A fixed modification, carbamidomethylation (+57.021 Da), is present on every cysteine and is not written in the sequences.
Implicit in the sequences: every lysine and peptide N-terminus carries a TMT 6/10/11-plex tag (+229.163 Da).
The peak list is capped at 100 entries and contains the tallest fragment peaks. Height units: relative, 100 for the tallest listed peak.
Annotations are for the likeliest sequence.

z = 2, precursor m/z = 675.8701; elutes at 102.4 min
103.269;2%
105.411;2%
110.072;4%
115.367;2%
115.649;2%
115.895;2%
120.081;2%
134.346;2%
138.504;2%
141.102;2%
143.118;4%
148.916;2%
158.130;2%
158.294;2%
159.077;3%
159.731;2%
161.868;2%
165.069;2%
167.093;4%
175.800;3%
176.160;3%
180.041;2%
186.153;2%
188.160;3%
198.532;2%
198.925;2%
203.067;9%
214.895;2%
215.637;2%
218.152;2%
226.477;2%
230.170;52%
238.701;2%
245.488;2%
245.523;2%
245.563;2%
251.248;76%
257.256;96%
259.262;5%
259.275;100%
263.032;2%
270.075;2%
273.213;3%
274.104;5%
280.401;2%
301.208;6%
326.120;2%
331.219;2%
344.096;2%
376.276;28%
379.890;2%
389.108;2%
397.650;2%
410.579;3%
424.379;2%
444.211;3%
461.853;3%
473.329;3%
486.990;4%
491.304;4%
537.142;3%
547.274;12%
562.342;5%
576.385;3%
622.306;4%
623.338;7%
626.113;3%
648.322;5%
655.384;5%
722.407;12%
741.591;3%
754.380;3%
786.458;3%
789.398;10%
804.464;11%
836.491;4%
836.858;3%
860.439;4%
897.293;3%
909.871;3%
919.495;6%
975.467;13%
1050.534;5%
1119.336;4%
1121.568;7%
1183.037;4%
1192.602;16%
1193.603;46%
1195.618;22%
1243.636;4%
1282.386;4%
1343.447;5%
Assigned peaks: 230.170 is whole tag | 273.213 is a1 | 301.208 is b1 | 376.276 is y1 | 491.304 is y2 | 547.274 is b3 | 562.342 is y3 | 786.458 is y5-H2O | 789.398 is b5 | 804.464 is y5 | 860.439 is b6 | 919.495 is y6 | 975.467 is b7 | 1050.534 is y7
Matches: {"AMDELADK": 0.90}
Mods: only the fixed ones
Chemical formula: C52[13C]8H101N11[15N]2O19S
Precursor mass error: -0.7 ppm
Matched intensity: 22%
Source protein: Spectrin beta (MGAL_10B018928, A0A8B6F9T9)
Species: Mytilus galloprovincialis
Measured neutral mass: 1349.726 Da
Residues the ladder does not order: E4-L5

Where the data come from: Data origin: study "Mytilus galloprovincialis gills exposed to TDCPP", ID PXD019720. organism=Mytilus galloprovincialis. Peptides were generated by digestion with trypsin. Instrument used: LTQ Orbitrap Elite.